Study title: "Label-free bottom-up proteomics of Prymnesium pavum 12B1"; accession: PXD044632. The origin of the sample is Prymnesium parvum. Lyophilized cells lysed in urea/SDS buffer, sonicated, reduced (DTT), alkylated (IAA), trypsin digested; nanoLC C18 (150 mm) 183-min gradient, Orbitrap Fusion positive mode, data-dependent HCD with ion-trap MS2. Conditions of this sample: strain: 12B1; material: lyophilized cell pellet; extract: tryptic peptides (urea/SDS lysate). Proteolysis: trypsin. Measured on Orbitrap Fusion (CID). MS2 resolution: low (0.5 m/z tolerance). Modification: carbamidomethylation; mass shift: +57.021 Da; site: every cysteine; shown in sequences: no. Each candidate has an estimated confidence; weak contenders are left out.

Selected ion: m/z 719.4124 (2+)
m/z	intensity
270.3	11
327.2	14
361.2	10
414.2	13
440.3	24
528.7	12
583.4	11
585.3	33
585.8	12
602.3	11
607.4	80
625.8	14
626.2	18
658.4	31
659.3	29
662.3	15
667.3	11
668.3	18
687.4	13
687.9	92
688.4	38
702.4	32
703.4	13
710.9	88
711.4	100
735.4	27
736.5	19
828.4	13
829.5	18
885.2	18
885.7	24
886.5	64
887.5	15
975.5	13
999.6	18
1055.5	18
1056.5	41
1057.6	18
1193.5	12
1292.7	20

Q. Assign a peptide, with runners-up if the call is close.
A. IGVIGLGGLGHM[+15.9949]AVK [confident, 99%]

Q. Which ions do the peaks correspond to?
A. 658.4 (y6+), 828.4 (y8+), 1055.5 (y11+), 270.3 (b3+), 440.3 (b5+), 667.3 (b8+), 583.4 (y5-H2O+), 710.9 (prec-H2O++), 711.4 (prec-NH3++)

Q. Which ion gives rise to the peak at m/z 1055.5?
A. For m/z 1055.5, the assignment is y11+: the last 11 residues (GLGGLGHMAVK), charge 1+.